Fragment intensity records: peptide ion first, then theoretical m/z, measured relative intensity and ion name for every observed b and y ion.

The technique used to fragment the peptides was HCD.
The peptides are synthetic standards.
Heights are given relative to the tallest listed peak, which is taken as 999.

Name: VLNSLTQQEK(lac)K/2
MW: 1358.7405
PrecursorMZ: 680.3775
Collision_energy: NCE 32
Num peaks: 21
147.11 444 y1
213.16 799 b2
327.20 878 b3
347.23 330 y2
414.23 168 b4
473.76 11 y7++
476.27 136 y3
527.32 49 b5
574.30 44 y9++
604.33 249 y4
607.32 51 b10++
630.84 62 y10++
732.39 303 y5
756.43 9 b7
833.44 999 y6
884.48 25 b8
946.52 295 y7
1013.53 5 b9
1147.60 802 y9
1213.64 5 b10
1260.68 39 y10

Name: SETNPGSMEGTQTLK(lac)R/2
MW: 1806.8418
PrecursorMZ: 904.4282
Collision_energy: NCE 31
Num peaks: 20
175.12 617 y1
217.08 999 b2
318.13 389 b3
375.24 152 y2
432.17 353 b4
488.32 180 y3
586.25 97 b6
589.37 207 y4
673.28 153 b7
688.85 682 y12++
717.43 309 y5
804.32 35 b8
818.47 167 y6
860.91 37 y15++
875.49 510 y7
1004.54 619 y8
1135.58 219 y9
1222.61 365 y10
1279.63 26 y11
1376.68 423 y12

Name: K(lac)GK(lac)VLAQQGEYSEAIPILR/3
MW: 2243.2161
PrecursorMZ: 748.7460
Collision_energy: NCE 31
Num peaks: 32
175.12 250 y1
249.67 56 y4++
258.14 99 b2
288.20 392 y2
335.71 72 b5++
371.23 154 b6++
401.29 71 y3
435.26 84 b7++
458.26 321 b3
498.34 999 y4
499.29 83 b8++
527.80 142 b9++
531.30 4 y9++
557.33 241 b4
595.82 15 y10++
611.42 186 y5
670.41 268 b5
673.85 10 b11++
682.46 395 y6
741.45 235 b6
811.50 342 y7
817.41 3 b14++
869.51 135 b7
898.54 514 y8
922.48 16 b16++
997.57 116 b8
1054.59 8 b9
1061.60 358 y9
1183.63 79 b10
1190.64 42 y10
1247.66 142 y11
1375.72 51 y12

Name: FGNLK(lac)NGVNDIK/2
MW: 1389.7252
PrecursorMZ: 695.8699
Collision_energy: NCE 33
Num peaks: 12
147.11 956 y1
205.10 181 b2
260.20 999 y2
319.14 558 b3
375.22 30 y3
432.22 101 b4
489.27 95 y4
588.34 40 y5
593.82 27 y10++
632.34 77 b5
645.36 209 y6
959.52 82 y8

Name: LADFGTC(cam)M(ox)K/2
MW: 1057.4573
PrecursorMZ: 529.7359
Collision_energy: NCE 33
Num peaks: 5
147.11 284 y1
185.13 999 b2
294.15 325 y2
300.16 871 b3
612.25 258 y5

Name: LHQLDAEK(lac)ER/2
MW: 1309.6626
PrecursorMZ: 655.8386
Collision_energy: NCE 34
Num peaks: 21
175.12 103 y1
251.15 837 b2
304.16 21 y2
304.16 21 b5++
379.21 260 b3
410.20 4 y6++
492.29 20 b4
504.28 89 y3
530.77 8 y8++
599.30 359 y9++
607.32 23 b5
633.32 47 y4
678.36 6 b6
704.36 311 y5
807.40 8 b7
819.38 298 y6
932.47 572 y7
1007.52 4 b8
1060.53 999 y8
1136.56 4 b9
1197.59 16 y9

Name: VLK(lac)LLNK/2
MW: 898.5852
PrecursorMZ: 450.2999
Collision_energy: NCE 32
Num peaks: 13
147.11 170 y1
213.16 227 b2
244.17 17 y4++
261.16 327 y2
344.22 61 y5++
374.24 246 y3
400.77 213 y6++
413.28 224 b3
487.32 269 y4
526.36 36 b4
639.44 7 b5
687.44 999 y5
800.52 411 y6

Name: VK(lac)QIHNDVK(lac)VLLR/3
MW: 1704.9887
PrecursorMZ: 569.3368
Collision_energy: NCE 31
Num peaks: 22
175.12 999 y1
271.17 52 b4++
288.20 312 y2
300.19 157 b2
401.29 112 y3
428.25 58 b3
454.24 212 b7++
500.36 140 y4
503.77 9 b8++
541.33 44 b4
583.34 17 y9++
639.88 72 y10++
700.47 168 y5
703.91 153 y11++
792.44 93 b6
799.54 103 y6
803.97 415 y12++
907.46 69 b7
914.57 38 y7
1006.53 89 b8
1028.61 72 y8
1278.75 26 y10